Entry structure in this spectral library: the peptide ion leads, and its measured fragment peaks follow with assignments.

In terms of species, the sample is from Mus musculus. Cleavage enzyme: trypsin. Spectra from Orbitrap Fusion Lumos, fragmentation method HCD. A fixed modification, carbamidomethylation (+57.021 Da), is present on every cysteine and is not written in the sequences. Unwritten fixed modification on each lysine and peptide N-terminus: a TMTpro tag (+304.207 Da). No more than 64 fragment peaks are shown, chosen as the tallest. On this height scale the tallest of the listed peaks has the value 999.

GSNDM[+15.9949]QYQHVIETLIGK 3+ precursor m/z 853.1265
1) 178.265   999
2) 178.255   629
3) 508.341   585 y2
4) 451.320   557 y1
5) 110.071   545 immonium H
6) 691.310   403 b9^2
7) 659.312   373
8) 621.426   367 y3
9) 1077.684   358 y7
10) 230.170   308
11) 120.081   305
12) 305.214   302 intact tag
13) 678.339   295 b4
14) 677.314   280
15) 1180.553   265 b8-64
16) 964.604   237 y6
17) 158.964   224
18) 1244.558   215 b8
19) 835.557   210 y5
20) 1116.498   206 b7
21) 734.507   199 y4
22) 136.075   195 immonium Y
23) 903.424   190 b13-18^2
24) 388.288   169
25) 421.704   166
26) 802.938   162
27) 477.217   158
28) 889.436   157 b6-64
29) 709.346   146
30) 953.427   145 b6
31) 825.378   143 b5
32) 1176.750   135 y8
33) 558.751   132
34) 1152.576   130
35) 645.312   129
36) 445.225   126
37) 740.845   125 b10^2
38) 1204.312   121
39) 1232.715   120
40) 440.287   119
41) 255.299   115
42) 1603.825   114
43) 346.683   110
44) 215.138   108 internal-TL
45) 765.390   107
46) 175.119   106
47) 275.659   104
48) 244.865   100
49) 198.953   99
50) 208.617   96
51) 159.092   95
52) 228.914   89
53) 216.666   88
54) 101.071   86 immonium Q
55) 210.037   85
56) 171.189   82
57) 153.084   80
ID confidence: 99%